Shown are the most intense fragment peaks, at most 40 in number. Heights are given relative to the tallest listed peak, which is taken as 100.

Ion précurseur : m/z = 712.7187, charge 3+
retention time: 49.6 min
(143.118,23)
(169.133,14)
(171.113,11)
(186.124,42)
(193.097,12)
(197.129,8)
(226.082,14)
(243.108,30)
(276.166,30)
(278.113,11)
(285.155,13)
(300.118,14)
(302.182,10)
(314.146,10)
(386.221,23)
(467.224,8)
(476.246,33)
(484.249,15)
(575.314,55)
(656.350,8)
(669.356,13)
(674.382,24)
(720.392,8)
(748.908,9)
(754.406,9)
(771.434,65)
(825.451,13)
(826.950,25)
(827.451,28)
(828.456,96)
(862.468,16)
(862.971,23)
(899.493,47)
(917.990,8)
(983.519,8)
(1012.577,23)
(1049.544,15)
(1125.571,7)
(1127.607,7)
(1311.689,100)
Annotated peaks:
1311.689,y13
828.456,y8
771.434,y7
575.314,y5
899.493,y9
186.124,int GK
476.246,y4
243.108,int NQ
276.166,y2
827.451,y17++ M+1
826.950,y17++
674.382,y6
386.221,y7++
143.118,a2
1012.577,y10
862.971,y18++ M+1
862.468,y18++
484.249,b5
300.118,int PSD
169.133,int PV-CO
825.451,b9
285.155,b3
171.113,b2
314.146,int NQA
748.908,y15++
754.406,y7-NH3
467.224,b5-NH3
917.990,y19-NH3++
656.350,y13++
197.129,int PV
720.392,y14++
983.519,y20++
1127.607,y11
Best candidate: AVNQAGVGKPSDLAGPVVAETR
How sure: very high, 99%
Next best: none found
Modifications: none; Formula: C91H154N28O31; Calculated mass: 2135.1335 Da; Error: +0.4 ppm; Bonds covered: 16 of 21; Protein: Myomesin-1 (Myom1, Q62234); Residues: 1099-1120; Protein's organism: Mus musculus; Measured neutral mass: 2135.134 Da; Order taken from the database: A1-V2, G6-V7, P10-S11, A19-E20, T21-R22

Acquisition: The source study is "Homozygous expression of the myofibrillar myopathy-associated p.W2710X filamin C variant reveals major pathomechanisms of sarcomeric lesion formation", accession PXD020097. Species of origin: Mus musculus. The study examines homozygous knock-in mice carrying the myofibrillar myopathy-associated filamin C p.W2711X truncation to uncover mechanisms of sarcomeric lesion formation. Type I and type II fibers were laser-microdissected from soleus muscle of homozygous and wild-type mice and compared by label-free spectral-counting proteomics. The sample: material: soleus muscle fiber sarcoplasm, laser-microdissected; extract: tryptic digest. The peptides result from digestion with trypsin. These spectra were measured on Q Exactive.